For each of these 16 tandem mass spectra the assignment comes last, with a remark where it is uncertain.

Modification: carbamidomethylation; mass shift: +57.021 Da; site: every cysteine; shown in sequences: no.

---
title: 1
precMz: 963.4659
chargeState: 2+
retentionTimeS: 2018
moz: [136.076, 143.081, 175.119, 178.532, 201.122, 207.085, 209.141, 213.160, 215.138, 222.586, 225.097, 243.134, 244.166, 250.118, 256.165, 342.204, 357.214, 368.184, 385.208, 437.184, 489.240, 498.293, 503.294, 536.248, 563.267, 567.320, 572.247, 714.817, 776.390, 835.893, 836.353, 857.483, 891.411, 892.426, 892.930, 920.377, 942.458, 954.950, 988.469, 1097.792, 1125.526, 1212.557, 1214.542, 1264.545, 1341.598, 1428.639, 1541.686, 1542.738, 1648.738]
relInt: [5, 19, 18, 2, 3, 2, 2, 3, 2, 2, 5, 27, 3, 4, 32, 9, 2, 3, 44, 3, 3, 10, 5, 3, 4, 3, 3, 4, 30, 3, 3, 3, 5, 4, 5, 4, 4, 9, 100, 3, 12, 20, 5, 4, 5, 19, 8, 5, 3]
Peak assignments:
175.119  y1
503.294  y4
776.390  y7
891.411  y8
988.469  y9
1125.526  y10
563.267  y10²⁺
1212.557  y11
1341.598  y12
1428.639  y13
714.817  y13²⁺
835.893  y15²⁺
892.426  y16²⁺
143.081  b1
256.165  b2
385.208  b3
498.293  b4
567.320  b5-H2O
357.214  a3
954.950  parent-NH3²⁺
201.122  internal LS
215.138  internal LE-CO
225.097  internal SH
243.134  internal LE
892.930  y16²⁺ M+1
Putative IDs:
- (carb)-VLELSESHPDSGEQTVR | confident
Intensity explained: 82%
Bond coverage: 12 of 16
Protein match: Platelet-derived growth factor receptor beta (PDGFRB, P09619)

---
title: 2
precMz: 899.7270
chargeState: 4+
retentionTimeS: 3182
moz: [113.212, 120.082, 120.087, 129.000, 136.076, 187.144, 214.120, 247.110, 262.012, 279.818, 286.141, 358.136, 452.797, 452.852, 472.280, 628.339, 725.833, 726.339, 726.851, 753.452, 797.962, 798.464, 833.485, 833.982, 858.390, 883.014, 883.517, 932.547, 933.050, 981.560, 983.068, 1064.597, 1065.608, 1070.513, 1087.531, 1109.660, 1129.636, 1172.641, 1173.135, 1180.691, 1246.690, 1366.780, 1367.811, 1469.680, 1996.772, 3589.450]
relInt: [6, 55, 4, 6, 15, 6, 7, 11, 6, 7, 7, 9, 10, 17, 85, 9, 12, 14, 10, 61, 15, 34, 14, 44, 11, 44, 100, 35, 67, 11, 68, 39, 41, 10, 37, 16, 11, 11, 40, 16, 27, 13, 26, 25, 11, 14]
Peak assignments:
472.280  y4
753.452  y7
981.560  y9
1109.660  y10
1180.691  y11
1366.780  y13
797.962  y15²⁺
833.485  y16²⁺
883.014  y17²⁺
932.547  y18²⁺
983.068  y19²⁺
1064.597  y20²⁺
1172.641  y22²⁺
628.339  b5
1087.531  b10-H2O
725.833  b13-H2O²⁺
187.144  a2
286.141  internal VAD
120.082  immonium F
136.076  immonium Y
726.339  b13-H2O²⁺ M+1
933.050  y18²⁺ M+1
Putative IDs:
- TILHYMGTSTFSEYTVVADISVAKIDPLAPLDK | probable
Intensity explained: 57%
Bond coverage: 14 of 32
Protein match: Alcohol dehydrogenase class-3 (ADH5, P11766)

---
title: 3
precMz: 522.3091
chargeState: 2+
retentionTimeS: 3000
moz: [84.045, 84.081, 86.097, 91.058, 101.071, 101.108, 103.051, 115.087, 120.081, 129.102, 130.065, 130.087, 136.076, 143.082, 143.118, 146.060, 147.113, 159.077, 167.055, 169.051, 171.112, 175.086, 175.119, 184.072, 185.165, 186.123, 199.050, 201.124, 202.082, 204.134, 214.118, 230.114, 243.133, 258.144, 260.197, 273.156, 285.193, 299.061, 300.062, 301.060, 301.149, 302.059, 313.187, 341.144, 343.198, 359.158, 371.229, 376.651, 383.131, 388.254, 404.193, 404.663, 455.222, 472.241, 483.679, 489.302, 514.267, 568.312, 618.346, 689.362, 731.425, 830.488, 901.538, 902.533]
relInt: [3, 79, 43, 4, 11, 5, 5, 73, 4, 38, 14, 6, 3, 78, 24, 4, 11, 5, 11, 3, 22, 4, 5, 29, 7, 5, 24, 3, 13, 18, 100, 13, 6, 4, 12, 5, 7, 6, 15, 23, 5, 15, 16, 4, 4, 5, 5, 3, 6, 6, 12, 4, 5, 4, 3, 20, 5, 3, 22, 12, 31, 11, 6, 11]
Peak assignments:
147.113  y1
260.197  y2
388.254  y3
489.302  y4
618.346  y5
731.425  y6
901.538  y8
143.082  b1
214.118  b2
313.187  b3
129.102  y1-H2O
130.087  y1-NH3
371.229  y3-NH3
115.087  a1
186.123  a2
285.193  a3
143.118  internal AV-CO
171.112  internal AV
230.114  internal TQ
243.133  internal LE
341.144  internal ETQ-H2O
343.198  internal TQL
359.158  internal ETQ
472.241  internal LETQ
84.045  immonium E-H2O
84.081  immonium K-NH3
86.097  immonium L/I
101.071  immonium Q
101.108  immonium K
Putative IDs:
- (carb)-VAVLETQLK | confident
Intensity explained: 68%
Bond coverage: 8 of 8
Protein match: KN motif and ankyrin repeat domain-containing protein 2 (KANK2, Q63ZY3)

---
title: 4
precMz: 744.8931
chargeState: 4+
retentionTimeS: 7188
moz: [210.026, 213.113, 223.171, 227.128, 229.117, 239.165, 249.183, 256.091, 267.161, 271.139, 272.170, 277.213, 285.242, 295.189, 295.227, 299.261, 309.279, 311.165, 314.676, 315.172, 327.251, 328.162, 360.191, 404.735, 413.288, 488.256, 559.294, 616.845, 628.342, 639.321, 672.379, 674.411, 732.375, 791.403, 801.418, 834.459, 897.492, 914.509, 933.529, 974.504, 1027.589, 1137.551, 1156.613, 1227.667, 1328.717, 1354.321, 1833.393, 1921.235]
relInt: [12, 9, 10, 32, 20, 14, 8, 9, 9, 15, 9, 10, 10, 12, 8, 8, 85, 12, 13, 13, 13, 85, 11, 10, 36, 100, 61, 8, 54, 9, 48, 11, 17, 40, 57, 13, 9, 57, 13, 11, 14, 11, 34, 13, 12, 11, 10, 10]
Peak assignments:
488.256  y5
559.294  y6
672.379  y7
801.418  y8
914.509  y9
1027.589  y10
1227.667  y12
1328.717  y13
271.139  b3
328.162  b4
360.191  internal PVY
Putative IDs:
- (carb)-VGAGAPVYMAAVLEYLTAEILELAGNAAR | probable
Intensity explained: 43%
Bond coverage: 10 of 28

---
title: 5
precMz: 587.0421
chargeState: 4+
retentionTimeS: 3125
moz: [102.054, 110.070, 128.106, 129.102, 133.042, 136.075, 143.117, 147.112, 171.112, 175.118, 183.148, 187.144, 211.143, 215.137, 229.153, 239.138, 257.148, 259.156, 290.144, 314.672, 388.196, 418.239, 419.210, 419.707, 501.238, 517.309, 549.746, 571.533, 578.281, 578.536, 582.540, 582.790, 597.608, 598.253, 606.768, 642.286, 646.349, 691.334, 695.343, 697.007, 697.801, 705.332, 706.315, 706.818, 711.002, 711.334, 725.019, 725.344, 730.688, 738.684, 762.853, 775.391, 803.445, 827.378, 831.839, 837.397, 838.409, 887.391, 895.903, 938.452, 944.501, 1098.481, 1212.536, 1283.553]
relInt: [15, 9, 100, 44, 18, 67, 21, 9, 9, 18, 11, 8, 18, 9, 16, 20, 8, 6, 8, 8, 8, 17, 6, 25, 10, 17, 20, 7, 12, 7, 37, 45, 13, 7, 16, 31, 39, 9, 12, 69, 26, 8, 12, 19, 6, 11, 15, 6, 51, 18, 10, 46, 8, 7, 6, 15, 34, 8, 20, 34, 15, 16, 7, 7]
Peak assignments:
175.118  y1
290.144  y2
418.239  y3
517.309  y4
259.156  y4²⁺
646.349  y5
775.391  y6
388.196  y6²⁺
938.452  y7
1098.481  y8
549.746  y8²⁺
1212.536  y9
606.768  y9²⁺
1283.553  y10
642.286  y10²⁺
706.315  y11²⁺
762.853  y12²⁺
827.378  y13²⁺
895.903  y14²⁺
597.608  y14³⁺
697.007  y17³⁺
730.688  y18³⁺
257.148  b2
314.672  y5-H2O²⁺
598.253  y9-NH3²⁺
697.801  y11-NH3²⁺
887.391  y14-NH3²⁺
239.138  b2-H2O
803.445  b7-H2O
695.343  b12-H2O²⁺
128.106  a1
229.153  a2
582.540  parent-H2O⁴⁺
582.790  parent-NH3⁴⁺
143.117  internal GI-CO
171.112  internal GI
102.054  immonium E
110.070  immonium H
133.042  immonium C(cam)
136.075  immonium Y
706.818  y11²⁺ M+1
Putative IDs:
- (ac)-LTGIKHELQANCYEEVKDR | confident
Intensity explained: 75%
Bond coverage: 16 of 18
Protein match: Cofilin-1 (CFL1, P23528)

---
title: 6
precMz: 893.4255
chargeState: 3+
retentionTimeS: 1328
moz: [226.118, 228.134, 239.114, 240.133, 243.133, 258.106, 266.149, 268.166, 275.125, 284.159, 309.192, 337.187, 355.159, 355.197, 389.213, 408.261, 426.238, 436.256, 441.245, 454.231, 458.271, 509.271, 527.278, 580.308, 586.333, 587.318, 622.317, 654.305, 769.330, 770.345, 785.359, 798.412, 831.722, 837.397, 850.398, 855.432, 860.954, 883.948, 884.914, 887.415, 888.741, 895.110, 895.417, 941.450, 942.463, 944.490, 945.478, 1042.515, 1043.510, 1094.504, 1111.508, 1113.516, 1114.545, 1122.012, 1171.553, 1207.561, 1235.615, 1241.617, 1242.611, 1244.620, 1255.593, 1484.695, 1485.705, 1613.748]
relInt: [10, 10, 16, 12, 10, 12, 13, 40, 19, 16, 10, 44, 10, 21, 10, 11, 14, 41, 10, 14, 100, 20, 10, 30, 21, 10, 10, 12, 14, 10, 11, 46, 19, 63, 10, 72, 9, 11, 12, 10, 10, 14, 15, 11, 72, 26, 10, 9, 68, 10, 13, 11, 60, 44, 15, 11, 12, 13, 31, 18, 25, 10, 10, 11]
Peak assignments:
458.271  y4
586.333  y5
798.412  y7
855.432  y8
942.463  y9
1043.510  y10
1114.545  y11
1242.611  y12
1484.695  y14
1613.748  y15
1122.012  y21²⁺
1171.553  y22²⁺
1255.593  y24²⁺
837.397  y24³⁺
266.149  b3
337.187  b4
436.256  b5
622.317  b7
441.245  y4-NH3
309.192  a4
408.261  a5
887.415  parent-H2O³⁺
226.118  internal QP
228.134  internal AVG
240.133  internal APA
258.106  internal GEA
268.166  internal PAV
284.159  internal PSV
454.231  internal PAVGE
1485.705  y14 M+1
Putative IDs:
- PAPAVGEAEDKENQQATSGPN(deam)QPSVR | likely
- PAPAVGEAEDKENQQATSGPNQ(deam)PSVR | unlikely
The fragments leave the site open.
Protein match: Y-box-binding protein 3 (YBX3, P16989)

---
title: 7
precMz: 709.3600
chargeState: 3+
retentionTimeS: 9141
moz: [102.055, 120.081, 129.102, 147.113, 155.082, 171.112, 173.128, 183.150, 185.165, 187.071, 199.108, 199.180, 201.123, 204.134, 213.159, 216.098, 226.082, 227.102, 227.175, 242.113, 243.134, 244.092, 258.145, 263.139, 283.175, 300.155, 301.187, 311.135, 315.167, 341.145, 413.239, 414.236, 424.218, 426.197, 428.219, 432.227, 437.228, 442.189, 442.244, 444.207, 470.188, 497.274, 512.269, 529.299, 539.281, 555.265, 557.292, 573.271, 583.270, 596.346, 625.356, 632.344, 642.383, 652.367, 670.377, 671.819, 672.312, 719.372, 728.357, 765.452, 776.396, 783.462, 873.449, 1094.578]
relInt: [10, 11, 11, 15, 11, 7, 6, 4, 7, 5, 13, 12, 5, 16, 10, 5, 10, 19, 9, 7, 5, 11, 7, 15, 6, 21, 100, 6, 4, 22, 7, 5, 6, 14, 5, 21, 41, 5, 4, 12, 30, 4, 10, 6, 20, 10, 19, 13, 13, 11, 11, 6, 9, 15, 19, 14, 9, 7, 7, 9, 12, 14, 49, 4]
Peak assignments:
147.113  y1
204.134  y2
301.187  y3
432.227  y4
632.344  y6
719.372  y7
776.396  y8
873.449  y9
437.228  y9²⁺
672.312  y13²⁺
258.145  b3
315.167  b4
444.207  b5
557.292  b6
670.377  b7
783.462  b8
129.102  y1-H2O
283.175  y3-H2O
428.219  y9-H2O²⁺
426.197  b5-H2O
539.281  b6-H2O
652.367  b7-H2O
765.452  b8-H2O
529.299  a6
642.383  a7
155.082  internal PG
171.112  internal GL
173.128  internal SI-CO
187.071  internal GE
199.108  internal PE-CO
199.180  internal LI-CO
201.123  internal SI
227.102  internal PE
227.175  internal LI
242.113  internal PGS
243.134  internal EL
300.155  internal LGE
413.239  internal LGEL
573.271  internal PGSSIM
102.055  immonium E
Putative IDs:
- SGLGELILPEN(deam)EPGSSIMPGK | probable
- SGLGELILPENEPGSSIMPGK via the M+1 peak | unlikely
Deamidation and a 13C precursor both add about 1 Da.
Intensity explained: 71%
Bond coverage: 14 of 20
Protein match: Fumarate hydratase, mitochondrial (FH, P07954)

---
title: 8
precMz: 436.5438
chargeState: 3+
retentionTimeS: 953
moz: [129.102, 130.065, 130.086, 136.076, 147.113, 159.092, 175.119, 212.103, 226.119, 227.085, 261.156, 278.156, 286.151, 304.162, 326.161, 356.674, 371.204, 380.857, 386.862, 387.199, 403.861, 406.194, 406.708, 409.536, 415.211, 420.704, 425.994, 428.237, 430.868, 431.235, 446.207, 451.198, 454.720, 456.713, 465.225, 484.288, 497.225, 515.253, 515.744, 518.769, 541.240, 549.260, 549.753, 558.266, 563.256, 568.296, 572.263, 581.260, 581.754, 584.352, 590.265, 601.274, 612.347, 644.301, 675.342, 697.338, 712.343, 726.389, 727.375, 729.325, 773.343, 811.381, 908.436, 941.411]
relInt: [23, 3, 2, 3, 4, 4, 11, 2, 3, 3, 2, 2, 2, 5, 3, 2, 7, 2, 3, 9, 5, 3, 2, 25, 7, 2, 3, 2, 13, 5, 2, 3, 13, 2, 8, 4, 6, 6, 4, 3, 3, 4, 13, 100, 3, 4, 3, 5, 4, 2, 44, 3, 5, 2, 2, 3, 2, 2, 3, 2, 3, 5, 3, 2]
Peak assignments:
175.119  y1
304.162  y2
451.198  y3
497.225  y7²⁺
590.265  y8²⁺
286.151  y2-H2O
387.199  y3-CH4SO
644.301  y5-CH4SO
773.343  y6-CH4SO
465.225  y7-CH4SO²⁺
558.266  y8-CH4SO²⁺
581.260  y8-H2O²⁺
581.754  y8-NH3²⁺
712.343  b5-NH3
356.674  b5-NH3²⁺
420.704  b6-NH3²⁺
415.211  parent-CH4SO³⁺
430.868  parent-NH3³⁺
601.274  internal WREE
159.092  immonium W
Putative IDs:
- KWREEQM(ox)ER | confident
Intensity explained: 54%
Bond coverage: 5 of 8
Protein match: Clathrin light chain A (CLTA, P09496)

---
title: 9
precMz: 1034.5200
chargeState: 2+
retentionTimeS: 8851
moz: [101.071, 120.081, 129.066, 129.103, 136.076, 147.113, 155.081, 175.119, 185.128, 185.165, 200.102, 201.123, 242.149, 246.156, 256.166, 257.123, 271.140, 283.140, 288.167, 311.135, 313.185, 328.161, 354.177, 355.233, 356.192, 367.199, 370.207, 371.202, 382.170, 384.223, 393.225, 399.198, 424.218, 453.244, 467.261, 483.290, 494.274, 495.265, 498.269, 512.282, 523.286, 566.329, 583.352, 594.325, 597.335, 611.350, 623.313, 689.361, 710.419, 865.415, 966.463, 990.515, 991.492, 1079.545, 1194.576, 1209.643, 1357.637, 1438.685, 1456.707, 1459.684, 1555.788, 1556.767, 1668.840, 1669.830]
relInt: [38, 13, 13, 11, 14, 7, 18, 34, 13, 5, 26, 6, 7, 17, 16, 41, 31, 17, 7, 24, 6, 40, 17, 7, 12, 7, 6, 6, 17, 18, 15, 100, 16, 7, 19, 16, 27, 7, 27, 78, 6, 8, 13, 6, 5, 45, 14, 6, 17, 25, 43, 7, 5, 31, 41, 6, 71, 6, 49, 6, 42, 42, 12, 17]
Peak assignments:
175.119  y1
246.156  y2
393.225  y3
494.274  y4
623.313  y5
865.415  y7
966.463  y8
1079.545  y9
1194.576  y10
1357.637  y11
1456.707  y12
129.066  b2
257.123  b3
328.161  b4
399.198  b5
512.282  b6
611.350  b7
710.419  b8
1438.685  y12-H2O
311.135  b4-NH3
382.170  b5-NH3
594.325  b7-NH3
1556.767  b15-NH3
101.071  a2
371.202  a5
583.352  a7
185.128  internal AI
200.102  internal AQ
256.166  internal AAI
271.140  internal AQA
355.233  internal AAIV
384.223  internal QAAI
120.081  immonium F
136.076  immonium Y
Putative IDs:
- GAQAAIVVYDITNQETFAR via the M+1 peak | probable
Intensity explained: 74%
Bond coverage: 16 of 18
Protein match: Ras-related protein Rab-5B (RAB5B, P61020)

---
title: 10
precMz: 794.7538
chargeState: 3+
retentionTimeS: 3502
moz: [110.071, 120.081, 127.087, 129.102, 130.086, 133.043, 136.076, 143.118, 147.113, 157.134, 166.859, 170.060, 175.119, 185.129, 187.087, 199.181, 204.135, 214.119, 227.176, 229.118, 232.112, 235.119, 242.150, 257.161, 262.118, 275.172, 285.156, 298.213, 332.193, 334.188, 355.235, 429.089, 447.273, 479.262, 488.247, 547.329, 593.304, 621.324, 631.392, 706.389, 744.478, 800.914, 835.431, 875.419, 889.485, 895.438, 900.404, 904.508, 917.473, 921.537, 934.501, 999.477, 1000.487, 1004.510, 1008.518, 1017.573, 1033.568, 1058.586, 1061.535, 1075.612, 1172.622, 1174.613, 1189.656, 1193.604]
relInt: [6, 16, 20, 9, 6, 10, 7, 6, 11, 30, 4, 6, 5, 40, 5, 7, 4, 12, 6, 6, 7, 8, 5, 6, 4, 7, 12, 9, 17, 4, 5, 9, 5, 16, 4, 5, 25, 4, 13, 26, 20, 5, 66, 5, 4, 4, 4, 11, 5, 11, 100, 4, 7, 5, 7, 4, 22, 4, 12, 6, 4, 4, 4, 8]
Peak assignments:
147.113  y1
275.172  y2
332.193  y3
479.262  y4
593.304  y5
706.389  y6
835.431  y7
934.501  y8
1033.568  y9
1193.604  y10
185.129  b2
298.213  b3
631.392  b6
744.478  b7
904.508  b8
1075.612  b9
1189.656  b10
129.102  y1-H2O
130.086  y1-NH3
257.161  y2-H2O
917.473  y8-NH3
1058.586  b9-NH3
1172.622  b10-NH3
157.134  a2
199.181  internal LL-CO
227.176  internal LL
229.118  internal VE
235.119  internal PH
262.118  internal NF
334.188  internal PHV
447.273  internal LPHV
110.071  immonium H
120.081  immonium F
133.043  immonium C(cam)
Putative IDs:
- ALLPHVLCK(carb)NCVVELNFGQK | confident
Intensity explained: 73%
Bond coverage: 16 of 19
Protein match: Heterogeneous nuclear ribonucleoprotein U-like protein 2 (HNRNPUL2, Q1KMD3)

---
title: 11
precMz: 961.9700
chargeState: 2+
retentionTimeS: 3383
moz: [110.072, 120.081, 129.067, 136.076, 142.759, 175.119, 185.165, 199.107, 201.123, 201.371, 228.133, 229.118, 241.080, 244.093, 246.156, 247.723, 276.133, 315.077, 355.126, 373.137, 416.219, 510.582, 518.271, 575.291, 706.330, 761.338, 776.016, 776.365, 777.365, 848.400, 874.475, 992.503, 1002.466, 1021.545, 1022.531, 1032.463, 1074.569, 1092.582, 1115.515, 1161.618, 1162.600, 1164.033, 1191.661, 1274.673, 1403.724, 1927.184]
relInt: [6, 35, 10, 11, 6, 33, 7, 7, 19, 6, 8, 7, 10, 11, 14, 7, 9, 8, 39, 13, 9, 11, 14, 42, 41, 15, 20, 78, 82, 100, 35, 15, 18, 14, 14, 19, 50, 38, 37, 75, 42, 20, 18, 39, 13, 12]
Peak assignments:
175.119  y1
518.271  y4
575.291  y5
706.330  y6
777.365  y7
848.400  y8
1074.569  y10
1161.618  y11
1274.673  y12
1403.724  y13
373.137  b3
355.126  b3-H2O
201.123  internal LS
244.093  internal DQ
276.133  internal QF
120.081  immonium F
Putative IDs:
- EDQFQ(deam)LSLLAAMGNTQR | probable
Intensity explained: 54%
Bond coverage: 11 of 16
Protein match: Coatomer subunit beta (COPB1, P53618)

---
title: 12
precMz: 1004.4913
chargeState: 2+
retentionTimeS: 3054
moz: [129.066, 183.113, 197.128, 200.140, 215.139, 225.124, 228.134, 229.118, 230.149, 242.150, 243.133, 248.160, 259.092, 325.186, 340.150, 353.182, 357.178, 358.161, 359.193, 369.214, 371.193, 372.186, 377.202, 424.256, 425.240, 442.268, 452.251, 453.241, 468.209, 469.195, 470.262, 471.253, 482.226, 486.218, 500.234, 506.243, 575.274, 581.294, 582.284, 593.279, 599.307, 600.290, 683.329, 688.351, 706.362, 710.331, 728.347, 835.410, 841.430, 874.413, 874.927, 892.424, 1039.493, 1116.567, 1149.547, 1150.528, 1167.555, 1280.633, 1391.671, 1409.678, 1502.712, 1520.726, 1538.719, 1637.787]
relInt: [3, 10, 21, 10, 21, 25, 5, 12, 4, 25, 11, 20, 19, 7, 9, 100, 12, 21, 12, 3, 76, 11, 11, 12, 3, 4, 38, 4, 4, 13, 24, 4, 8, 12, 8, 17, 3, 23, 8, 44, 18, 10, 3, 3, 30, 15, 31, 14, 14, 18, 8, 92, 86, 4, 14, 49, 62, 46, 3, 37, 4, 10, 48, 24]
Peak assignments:
248.160  y2
377.202  y3
506.243  y4
593.279  y5
706.362  y6
835.410  y7
892.424  y8
1039.493  y9
1167.555  y10
1280.633  y11
1409.678  y12
1538.719  y13
1637.787  y14
243.133  b2
371.193  b3
470.262  b4
599.307  b5
728.347  b6
841.430  b7
1116.567  b9
230.149  y2-H2O
359.193  y3-H2O
688.351  y6-H2O
874.413  y8-H2O
1149.547  y10-H2O
1150.528  y10-NH3
1391.671  y12-H2O
225.124  b2-H2O
353.182  b3-H2O
452.251  b4-H2O
581.294  b5-H2O
710.331  b6-H2O
215.139  a2
442.268  a4
200.140  internal QV-CO
228.134  internal QV
229.118  internal VE
242.150  internal LQ
259.092  internal EE
340.150  internal VEE-H2O
357.178  internal QVE
358.161  internal VEE
486.218  internal QVEE
500.234  internal EEIQ
Putative IDs:
- ELQVEEIQFGELSEETK | confident
Intensity explained: 89%
Bond coverage: 14 of 16
Protein match: Ankyrin repeat, SAM and basic leucine zipper domain-containing protein 1 (ASZ1, Q8WWH4)

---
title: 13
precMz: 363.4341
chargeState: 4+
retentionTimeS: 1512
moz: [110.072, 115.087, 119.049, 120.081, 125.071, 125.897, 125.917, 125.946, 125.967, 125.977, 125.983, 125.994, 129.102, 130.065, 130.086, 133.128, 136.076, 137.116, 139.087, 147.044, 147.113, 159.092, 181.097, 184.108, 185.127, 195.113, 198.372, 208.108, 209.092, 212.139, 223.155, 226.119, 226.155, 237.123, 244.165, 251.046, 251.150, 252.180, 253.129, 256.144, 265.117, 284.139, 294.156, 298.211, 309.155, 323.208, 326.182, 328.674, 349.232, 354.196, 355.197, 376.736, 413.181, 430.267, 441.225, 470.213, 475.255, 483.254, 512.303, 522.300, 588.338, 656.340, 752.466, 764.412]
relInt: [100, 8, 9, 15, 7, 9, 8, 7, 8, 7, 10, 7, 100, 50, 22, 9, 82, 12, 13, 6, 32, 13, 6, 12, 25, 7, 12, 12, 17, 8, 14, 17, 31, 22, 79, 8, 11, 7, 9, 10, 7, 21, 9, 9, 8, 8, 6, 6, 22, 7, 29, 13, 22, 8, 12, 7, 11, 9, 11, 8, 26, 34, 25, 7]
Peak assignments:
147.113  y1
244.165  y2
656.340  y5
328.674  y5²⁺
129.102  y1-H2O
130.086  y1-NH3
226.155  y2-H2O
355.197  y3-H2O
441.225  y7-NH3²⁺
212.139  b2-CH4SO
326.182  b3-CH4SO
413.181  internal PWE
136.076  immonium Y
159.092  immonium W
Putative IDs:
- M(ox)KNYNKPWEPK | probable
Intensity explained: 41%
Bond coverage: 3 of 10
Protein match: ATP synthase F(0) complex subunit 8 (MT-ATP8, P03928)

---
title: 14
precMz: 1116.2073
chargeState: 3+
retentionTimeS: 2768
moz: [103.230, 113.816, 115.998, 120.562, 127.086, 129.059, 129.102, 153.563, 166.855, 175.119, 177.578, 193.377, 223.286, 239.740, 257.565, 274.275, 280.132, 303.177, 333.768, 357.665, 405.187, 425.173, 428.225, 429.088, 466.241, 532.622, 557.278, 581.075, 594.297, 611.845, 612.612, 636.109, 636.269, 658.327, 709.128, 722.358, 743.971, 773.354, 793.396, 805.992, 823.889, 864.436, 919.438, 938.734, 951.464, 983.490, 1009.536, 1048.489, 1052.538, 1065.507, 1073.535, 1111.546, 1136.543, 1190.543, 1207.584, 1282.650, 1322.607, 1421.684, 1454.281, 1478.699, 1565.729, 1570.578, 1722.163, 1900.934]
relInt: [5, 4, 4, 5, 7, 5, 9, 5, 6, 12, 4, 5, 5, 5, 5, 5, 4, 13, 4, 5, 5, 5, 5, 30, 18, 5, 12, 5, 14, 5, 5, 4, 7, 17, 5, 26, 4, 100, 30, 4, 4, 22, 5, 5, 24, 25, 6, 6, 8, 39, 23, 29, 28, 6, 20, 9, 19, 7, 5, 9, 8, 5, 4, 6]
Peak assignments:
175.119  y1
303.177  y2
466.241  y3
594.297  y4
722.358  y5
793.396  y6
864.436  y7
951.464  y8
1065.507  y9
1136.543  y10
1207.584  y11
1322.607  y12
1421.684  y13
1478.699  y14
1565.729  y15
557.278  b5
658.327  b6
773.354  b7
983.490  b9
1111.546  b10
1282.650  b11
1048.489  y9-NH3
Putative IDs:
- RQSGQTDPLQK(carb)EELQSGVDAANSAAQQYQR | confident
Intensity explained: 65%
Bond coverage: 21 of 29
Protein match: Ras GTPase-activating-like protein IQGAP1 (IQGAP1, P46940)

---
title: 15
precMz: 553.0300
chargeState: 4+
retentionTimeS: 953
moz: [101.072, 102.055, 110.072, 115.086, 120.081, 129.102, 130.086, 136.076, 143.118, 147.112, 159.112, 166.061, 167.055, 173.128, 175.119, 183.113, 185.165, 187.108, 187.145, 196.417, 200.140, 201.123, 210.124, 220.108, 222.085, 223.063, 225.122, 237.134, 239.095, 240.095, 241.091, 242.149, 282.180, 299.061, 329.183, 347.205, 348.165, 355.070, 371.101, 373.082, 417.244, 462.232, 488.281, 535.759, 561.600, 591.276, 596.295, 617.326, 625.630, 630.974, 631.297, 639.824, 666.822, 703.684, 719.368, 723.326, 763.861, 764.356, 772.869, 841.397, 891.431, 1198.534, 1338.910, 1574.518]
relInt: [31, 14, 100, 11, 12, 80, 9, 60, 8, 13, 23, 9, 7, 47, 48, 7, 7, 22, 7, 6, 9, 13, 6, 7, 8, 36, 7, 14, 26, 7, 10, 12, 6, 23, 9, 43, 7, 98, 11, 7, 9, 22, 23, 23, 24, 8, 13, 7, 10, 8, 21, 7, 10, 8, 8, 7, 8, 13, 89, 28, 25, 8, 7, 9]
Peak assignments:
175.119  y1
347.205  y3
462.232  y4
591.276  y5
719.368  y6
772.869  y14²⁺
841.397  y15²⁺
703.684  y19³⁺
187.108  b2
763.861  y14-H2O²⁺
764.356  y14-NH3²⁺
282.180  b3-H2O
159.112  a2
329.183  internal SLQ
101.072  immonium Q
102.055  immonium E
110.072  immonium H
Putative IDs:
- VSLQVHPDRVGEGDKEDATR via the M+1 peak | probable
Intensity explained: 38%
Bond coverage: 9 of 19
Protein match: DnaJ homolog subfamily C member 9 (DNAJC9, Q8WXX5)

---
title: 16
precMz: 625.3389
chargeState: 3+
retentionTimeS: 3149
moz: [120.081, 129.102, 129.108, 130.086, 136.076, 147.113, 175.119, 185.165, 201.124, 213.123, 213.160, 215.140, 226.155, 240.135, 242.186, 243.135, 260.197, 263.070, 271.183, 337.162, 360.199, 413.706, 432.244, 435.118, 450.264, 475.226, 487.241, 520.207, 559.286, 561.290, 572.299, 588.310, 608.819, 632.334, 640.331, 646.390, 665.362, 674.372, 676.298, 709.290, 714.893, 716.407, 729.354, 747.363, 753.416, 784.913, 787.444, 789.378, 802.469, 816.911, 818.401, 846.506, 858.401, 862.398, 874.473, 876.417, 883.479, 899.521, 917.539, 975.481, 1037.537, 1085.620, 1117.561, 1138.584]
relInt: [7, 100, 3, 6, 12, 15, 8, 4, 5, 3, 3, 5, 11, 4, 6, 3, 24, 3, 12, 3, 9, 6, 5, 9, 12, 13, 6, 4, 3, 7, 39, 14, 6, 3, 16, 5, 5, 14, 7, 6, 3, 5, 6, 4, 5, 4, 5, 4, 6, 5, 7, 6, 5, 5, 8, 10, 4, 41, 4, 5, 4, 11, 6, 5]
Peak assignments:
147.113  y1
260.197  y2
432.244  y4
561.290  y5
674.372  y6
802.469  y7
899.521  y8
450.264  y8²⁺
1085.620  y10
816.911  y15²⁺
242.186  b2
676.298  b6
789.378  b7
876.417  b8
975.481  b9
129.102  y1-H2O
130.086  y1-NH3
784.913  y15-CH4SO²⁺
858.401  b8-H2O
435.118  internal GDM(ox)D
640.331  internal PKLEGD
Putative IDs:
- IKGDM(ox)DISVPKLEGDLK | confident
Intensity explained: 53%
Bond coverage: 11 of 16
Protein match: Neuroblast differentiation-associated protein AHNAK (AHNAK, Q09666)
Probably co-isolated: VKDRDDFPVVLVGNKADLESQR (4+), giving y1 175.119, y5 632.334, b6 729.354, y6 747.363, y7 818.401, y10 1117.561

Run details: In terms of species, the sample is from Homo sapiens. Proteolysis: trypsin. Precursors were fragmented using HCD.